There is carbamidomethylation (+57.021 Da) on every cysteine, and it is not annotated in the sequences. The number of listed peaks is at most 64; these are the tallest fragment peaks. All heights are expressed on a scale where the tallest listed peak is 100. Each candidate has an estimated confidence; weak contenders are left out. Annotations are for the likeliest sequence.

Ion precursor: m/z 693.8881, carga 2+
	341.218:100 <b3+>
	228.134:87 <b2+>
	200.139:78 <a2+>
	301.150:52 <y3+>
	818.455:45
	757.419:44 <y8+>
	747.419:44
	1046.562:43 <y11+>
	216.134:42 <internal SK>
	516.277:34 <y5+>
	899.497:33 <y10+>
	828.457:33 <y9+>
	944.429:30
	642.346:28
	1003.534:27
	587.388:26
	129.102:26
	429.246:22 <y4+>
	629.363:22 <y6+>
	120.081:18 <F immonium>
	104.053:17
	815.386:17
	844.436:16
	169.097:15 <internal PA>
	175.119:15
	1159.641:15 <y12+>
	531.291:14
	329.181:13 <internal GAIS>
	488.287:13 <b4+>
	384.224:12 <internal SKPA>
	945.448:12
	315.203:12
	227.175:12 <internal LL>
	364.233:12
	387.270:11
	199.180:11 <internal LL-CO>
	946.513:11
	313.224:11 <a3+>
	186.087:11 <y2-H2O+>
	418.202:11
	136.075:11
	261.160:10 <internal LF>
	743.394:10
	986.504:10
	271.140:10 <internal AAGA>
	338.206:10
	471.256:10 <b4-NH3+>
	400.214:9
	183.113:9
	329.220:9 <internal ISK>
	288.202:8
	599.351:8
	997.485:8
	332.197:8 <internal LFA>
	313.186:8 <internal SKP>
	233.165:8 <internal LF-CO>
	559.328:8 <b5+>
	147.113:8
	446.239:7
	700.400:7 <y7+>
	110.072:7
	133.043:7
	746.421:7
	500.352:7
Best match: NLLFAAGAISKPAN
Est. probability: 99%
PTMs: none
Monoisotopic mass: 1385.7667 Da
Mass error: -3.6 ppm
Matched intensity: 61%
Backbone bonds with an ion: 10 of 13
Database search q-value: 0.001
Neutral mass: 1385.762 Da

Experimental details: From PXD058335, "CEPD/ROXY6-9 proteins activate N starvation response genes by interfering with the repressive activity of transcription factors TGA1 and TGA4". Derived from Arabidopsis thaliana. Recorded for this sample: strain: Col-0; material: root; treatment: biotin 150 µM, 1 h; extract: streptavidin pull-down of biotinylated proteins. Protease used: trypsin. Tandem mass spectra were obtained on Q Exactive HF. Fragment m/z values are singly charged equivalents where a charge could be assigned, and as recorded otherwise.